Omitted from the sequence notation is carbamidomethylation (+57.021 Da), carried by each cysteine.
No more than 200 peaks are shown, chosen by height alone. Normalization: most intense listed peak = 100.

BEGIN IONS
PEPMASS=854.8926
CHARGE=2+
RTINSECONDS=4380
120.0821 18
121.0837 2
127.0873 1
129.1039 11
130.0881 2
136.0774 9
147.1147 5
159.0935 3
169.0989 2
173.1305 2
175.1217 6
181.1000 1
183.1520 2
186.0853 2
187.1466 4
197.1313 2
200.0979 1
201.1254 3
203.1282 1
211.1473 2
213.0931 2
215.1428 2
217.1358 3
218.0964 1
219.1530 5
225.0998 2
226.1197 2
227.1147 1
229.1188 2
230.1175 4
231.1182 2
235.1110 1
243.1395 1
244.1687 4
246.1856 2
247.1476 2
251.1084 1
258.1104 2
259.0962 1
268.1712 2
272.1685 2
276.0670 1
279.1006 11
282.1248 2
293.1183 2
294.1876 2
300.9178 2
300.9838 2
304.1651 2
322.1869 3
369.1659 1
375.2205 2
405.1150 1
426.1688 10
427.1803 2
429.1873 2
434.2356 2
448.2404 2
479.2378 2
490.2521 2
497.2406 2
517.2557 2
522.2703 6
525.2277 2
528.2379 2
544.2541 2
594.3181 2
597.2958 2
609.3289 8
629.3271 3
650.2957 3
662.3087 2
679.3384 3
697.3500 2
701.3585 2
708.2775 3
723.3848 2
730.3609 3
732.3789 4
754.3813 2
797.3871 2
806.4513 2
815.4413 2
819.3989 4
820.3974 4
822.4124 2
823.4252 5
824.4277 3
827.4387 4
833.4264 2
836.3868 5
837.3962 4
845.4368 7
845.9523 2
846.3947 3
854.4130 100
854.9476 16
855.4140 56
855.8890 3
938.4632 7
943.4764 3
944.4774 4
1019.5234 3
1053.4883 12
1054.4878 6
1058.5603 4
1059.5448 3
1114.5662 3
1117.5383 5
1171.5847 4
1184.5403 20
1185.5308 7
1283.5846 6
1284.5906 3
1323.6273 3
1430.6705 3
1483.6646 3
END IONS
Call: YDFVMDDTISPYSR - 0.99
Elemental formula: C76H109N17O26S; Calculated monoisotopic mass: 1707.7450 Da; Mass error: +15.0 ppm; Explained intensity: 24%; Bond coverage: 8 of 13; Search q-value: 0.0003; Source protein: Sphingolipid delta(4)-desaturase DES1 (DEGS1, O15121); Location: 298-311; Protein's organism: Homo sapiens; Neutral mass: 1707.771 Da; Order taken from the database: Y1-D2, T8-S10, P11-S13
Assigned peaks:
120.0821,Imm-F
121.0837,Imm-F iso1
136.0774,Imm-Y
175.1217,y1
251.1084,a2
279.1006,b2
426.1688,b3
497.2406,a4
522.2703,y4
525.2277,b4
823.4252,y7
824.4277,y7 iso1
938.4632,y8
1053.4883,y9
1054.4878,y9 iso1
1184.5403,y10
1283.5846,y11
1284.5906,y11 iso1
1430.6705,y12

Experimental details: The origin of the sample is Homo sapiens. Enzyme used for proteolysis: trypsin. Mass spectrometer Q Exactive, fragmentation HCD.